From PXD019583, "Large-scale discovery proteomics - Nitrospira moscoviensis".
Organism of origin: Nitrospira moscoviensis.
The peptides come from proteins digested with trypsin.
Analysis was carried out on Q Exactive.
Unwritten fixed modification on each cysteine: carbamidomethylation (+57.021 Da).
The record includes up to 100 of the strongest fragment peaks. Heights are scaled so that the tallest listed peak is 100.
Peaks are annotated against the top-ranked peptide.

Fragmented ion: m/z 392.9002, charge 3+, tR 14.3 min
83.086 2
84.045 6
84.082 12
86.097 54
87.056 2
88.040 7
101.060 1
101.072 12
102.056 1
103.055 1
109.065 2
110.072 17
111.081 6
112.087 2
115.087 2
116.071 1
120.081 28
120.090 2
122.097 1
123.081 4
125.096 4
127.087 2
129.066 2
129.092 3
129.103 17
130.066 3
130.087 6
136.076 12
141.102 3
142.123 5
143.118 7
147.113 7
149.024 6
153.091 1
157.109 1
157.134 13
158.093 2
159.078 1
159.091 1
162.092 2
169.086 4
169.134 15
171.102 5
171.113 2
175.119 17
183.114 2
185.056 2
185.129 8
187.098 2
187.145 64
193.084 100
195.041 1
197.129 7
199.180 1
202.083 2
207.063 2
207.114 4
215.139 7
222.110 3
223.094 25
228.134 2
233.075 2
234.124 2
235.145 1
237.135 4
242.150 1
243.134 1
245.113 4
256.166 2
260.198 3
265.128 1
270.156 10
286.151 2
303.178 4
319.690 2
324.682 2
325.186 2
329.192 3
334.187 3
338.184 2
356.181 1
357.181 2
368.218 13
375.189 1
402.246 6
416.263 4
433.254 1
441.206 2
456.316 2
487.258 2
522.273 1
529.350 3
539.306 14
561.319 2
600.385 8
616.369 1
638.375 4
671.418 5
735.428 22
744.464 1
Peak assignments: 84.05 -> Imm-Q-NH3, 86.10 -> Imm-L/I, 101.07 -> Imm-Q, 110.07 -> Imm-H, 112.09 -> Imm-R-NH3, 157.11 -> y1-H2O, 158.09 -> y1-NH3, 175.12 -> y1, 187.15 -> a2, 197.13 -> b2-H2O, 215.14 -> b2, 228.13 -> int. AGV, 242.15 -> int. IAG, 270.16 -> y4^2, 286.15 -> y2-NH3, 303.18 -> y2, 319.69 -> y5^2, 325.19 -> b4-H2O, 334.19 -> int. PVH, 368.22 -> y6^2, 402.25 -> y3, 433.25 -> int. VPVH, 539.31 -> y4, 561.32 -> int. PVHVQ, 735.43 -> y6
Best match: TIAGVPVHVQR - 0.99
Calculated monoisotopic mass: 1175.6775 Da
Precursor mass error: +1.1 ppm
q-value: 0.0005
Species: Nitrospira moscoviensis
Observed mass: 1175.679 Da
Order not shown by the fragments: T1-I2, A3-V5